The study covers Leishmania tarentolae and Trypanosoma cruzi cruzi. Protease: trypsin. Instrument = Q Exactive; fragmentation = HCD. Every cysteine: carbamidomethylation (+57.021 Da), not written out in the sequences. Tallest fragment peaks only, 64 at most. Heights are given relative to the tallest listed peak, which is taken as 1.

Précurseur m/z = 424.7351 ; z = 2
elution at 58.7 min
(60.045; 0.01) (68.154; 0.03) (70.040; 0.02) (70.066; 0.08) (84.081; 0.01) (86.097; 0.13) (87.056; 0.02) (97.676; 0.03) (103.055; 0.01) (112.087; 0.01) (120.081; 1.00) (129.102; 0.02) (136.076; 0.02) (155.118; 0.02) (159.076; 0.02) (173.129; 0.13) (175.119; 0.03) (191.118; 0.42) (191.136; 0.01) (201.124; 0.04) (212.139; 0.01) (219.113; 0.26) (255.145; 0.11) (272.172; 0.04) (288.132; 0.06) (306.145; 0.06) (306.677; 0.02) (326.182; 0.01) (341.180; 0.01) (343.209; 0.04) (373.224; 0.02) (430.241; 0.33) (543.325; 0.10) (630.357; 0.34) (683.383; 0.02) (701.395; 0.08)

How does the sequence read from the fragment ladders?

For the precursor at m/z 424.7351 in charge state 2+, the neutral mass is 847.456 Da.

y series (read from the C-terminus; start 19.018, water plus a proton):
y1 175.119: +156.101 = R
y2 272.172: +97.053 = P
y3 343.209: +71.037 = A
y4 430.241: +87.032 = S
y5 543.325: +113.084 = L/I
y6 630.357: +87.032 = S
y7 701.395: +71.038 = A
Remaining mass between the last y ion and MH+: 147.07 = F

b series, N-terminal residue first, counted from a proton (1.007):
b2 219.113: +218.106 = possibly A + F
b3 306.145: +87.032 = S

The matching peptide is FASISAPR; 847.455 Da is its calculated mass. Telling L from I takes more than these masses.

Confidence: confident
Fragment annotation:
| m/z | ion |
|---|---|
| 60.045 | imm. S |
| 70.066 | imm. P |
| 86.097 | imm. L/I |
| 112.087 | imm. R-NH3 |
| 120.081 | imm. F |
| 159.076 | internal AS |
| 173.129 | internal SI-CO |
| 175.119 | y(1) |
| 191.118 | a(2) |
| 201.124 | internal SI |
| 219.113 | b(2) |
| 255.145 | y(2)-NH3 |
| 272.172 | y(2) |
| 288.132 | b(3)-H2O |
| 306.145 | b(3) |
| 306.677 | y(6)-H2O++ |
| 326.182 | y(3)-NH3 |
| 343.209 | y(3) |
| 430.241 | y(4) |
| 543.325 | y(5) |
| 630.357 | y(6) |
| 683.383 | y(7)-H2O |
| 701.395 | y(7) |